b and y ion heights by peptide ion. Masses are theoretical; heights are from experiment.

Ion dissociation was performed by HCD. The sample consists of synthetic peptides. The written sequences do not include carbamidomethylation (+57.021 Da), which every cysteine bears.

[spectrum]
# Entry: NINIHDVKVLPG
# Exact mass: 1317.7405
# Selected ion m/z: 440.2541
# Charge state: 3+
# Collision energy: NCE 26
MZ,norm. int.,Ion
173.0921,1000,y2
228.1343,86,b2
286.1761,73,y3
342.1772,17,b3
432.7505,190,y8²⁺
455.2613,8,b4
489.2926,120,y9²⁺
513.3395,27,y5
546.3140,344,y10²⁺
573.8351,8,b10²⁺
602.8561,103,y11²⁺
612.4079,21,y6
727.4349,42,y7
864.4938,45,y8
934.5105,10,b8

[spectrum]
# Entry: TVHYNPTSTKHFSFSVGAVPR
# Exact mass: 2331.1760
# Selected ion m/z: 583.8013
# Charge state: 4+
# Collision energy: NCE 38
MZ,norm. int.,Ion
175.1190,147,y1
186.1237,17,y3²⁺
201.1234,51,b2
272.1717,259,y2
299.6872,11,y6²⁺
338.1823,285,b3
356.6743,13,b6²⁺
371.2401,112,y3
407.1981,11,b7²⁺
442.2773,122,y4
499.2987,1000,y5
501.2380,74,b9²⁺
501.2456,74,b4
598.3671,152,y6
602.3171,32,y11²⁺
615.2885,189,b5
685.3992,106,y7
750.8651,16,b13²⁺
760.4044,21,y14²⁺
832.4676,47,y8
919.4996,39,y9
1066.5680,43,y10
1203.6270,14,y11

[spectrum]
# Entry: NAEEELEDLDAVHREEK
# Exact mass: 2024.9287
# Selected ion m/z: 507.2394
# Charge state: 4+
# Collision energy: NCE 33
MZ,norm. int.,Ion
147.1128,145,y1
186.0873,261,b2
276.1554,119,y2
315.1299,240,b3
349.6826,119,y5²⁺
366.1964,18,y9³⁺
399.2169,130,y6²⁺
404.5387,8,y10³⁺
405.1980,33,y3
434.7354,408,y7²⁺
444.1725,255,b4
485.2476,10,y12³⁺
492.2489,623,y8²⁺
548.7909,527,y9²⁺
561.2991,188,y4
571.2759,17,y14³⁺
573.2151,332,b5
606.3044,1000,y10²⁺
670.8257,583,y11²⁺
686.2991,65,b6
698.3580,499,y5
727.3677,132,y12²⁺
791.8890,44,y13²⁺
797.4265,209,y6
856.4103,36,y14²⁺
868.4636,169,y7
983.4905,158,y8
1211.6014,13,y10

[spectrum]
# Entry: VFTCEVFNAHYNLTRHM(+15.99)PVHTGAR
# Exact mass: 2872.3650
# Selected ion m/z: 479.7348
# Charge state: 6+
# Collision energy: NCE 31
MZ,norm. int.,Ion
175.1190,465,y1
247.1441,643,b2
271.1457,300,y5²⁺
303.1775,374,y3
348.1918,334,b3
369.2063,158,y7²⁺
404.2252,854,y4
508.2224,183,b4
541.2841,1000,y5
556.9511,502,y14³⁺
589.3040,226,y10²⁺
602.6374,689,y15³⁺
626.3164,412,y16³⁺
637.2650,299,b5
639.8278,185,y11²⁺
664.3307,399,y17³⁺
696.3699,113,y12²⁺
713.3536,374,y18³⁺
737.4053,353,y7
746.3763,141,y19³⁺
753.3914,454,y13²⁺
834.9230,621,y14²⁺
903.4525,135,y15²⁺

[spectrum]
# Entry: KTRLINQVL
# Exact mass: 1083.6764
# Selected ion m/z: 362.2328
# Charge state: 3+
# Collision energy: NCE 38
MZ,norm. int.,Ion
132.1019,1000,y1
193.6292,15,b3²⁺
230.1499,20,b2
231.1703,40,y2
250.1712,57,b4²⁺
306.7132,162,b5²⁺
363.7347,349,b6²⁺
386.2510,249,b3
427.7640,29,b7²⁺
499.3351,227,b4
612.4191,389,b5
726.4621,809,b6
854.5207,118,b7
855.5411,54,y7